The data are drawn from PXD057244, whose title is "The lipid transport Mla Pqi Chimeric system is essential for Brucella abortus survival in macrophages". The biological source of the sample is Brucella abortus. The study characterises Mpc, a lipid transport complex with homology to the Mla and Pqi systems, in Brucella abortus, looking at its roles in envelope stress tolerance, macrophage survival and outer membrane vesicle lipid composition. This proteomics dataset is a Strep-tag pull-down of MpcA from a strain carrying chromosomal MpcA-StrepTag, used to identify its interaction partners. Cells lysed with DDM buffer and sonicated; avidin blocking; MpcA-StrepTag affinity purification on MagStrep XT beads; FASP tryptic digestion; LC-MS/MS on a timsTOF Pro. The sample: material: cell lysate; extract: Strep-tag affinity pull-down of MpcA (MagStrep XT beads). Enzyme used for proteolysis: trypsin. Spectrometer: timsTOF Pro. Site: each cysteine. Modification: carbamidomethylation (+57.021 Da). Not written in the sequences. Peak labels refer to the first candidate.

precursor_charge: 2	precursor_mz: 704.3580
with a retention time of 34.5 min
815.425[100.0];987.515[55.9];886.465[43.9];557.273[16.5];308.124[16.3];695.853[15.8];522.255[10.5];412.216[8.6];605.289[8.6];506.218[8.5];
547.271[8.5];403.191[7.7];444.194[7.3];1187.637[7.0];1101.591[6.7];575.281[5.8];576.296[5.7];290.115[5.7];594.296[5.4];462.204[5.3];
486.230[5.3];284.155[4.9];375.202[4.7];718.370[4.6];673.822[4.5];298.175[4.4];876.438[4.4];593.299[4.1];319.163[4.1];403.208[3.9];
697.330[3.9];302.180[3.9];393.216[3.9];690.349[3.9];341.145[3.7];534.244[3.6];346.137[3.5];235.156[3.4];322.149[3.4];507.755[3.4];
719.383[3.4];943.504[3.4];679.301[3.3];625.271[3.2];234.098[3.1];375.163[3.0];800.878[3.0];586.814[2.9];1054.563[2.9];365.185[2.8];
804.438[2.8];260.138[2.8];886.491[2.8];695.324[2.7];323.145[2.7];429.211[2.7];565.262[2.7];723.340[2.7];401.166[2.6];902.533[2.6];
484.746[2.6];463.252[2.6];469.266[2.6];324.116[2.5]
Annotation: 506.218 -> y4, 605.289 -> y5 +V, 718.370 -> y6 +I, 815.425 -> y7 +P, 886.465 -> y8 +A, 987.515 -> y9 +T, 1187.637 -> y11 +SI, 308.124 -> b3 +GYS, 522.255 -> b5 +IT, 593.299 -> b6 +A, 690.349 -> b7 +P, 290.115 -> b3-H2O, 403.191 -> b4-H2O, 575.281 -> b6-H2O, 695.853 -> p-NH3^2
Peptide call: GYSITAPIVDESR, 99%
Formula: C61H98N16O22
Theoretical neutral mass: 1406.7042 Da
Mass error: -1.9 ppm
Matched intensity: 60%
Backbone bonds with an ion: 8 of 12
Measured neutral mass: 1406.701 Da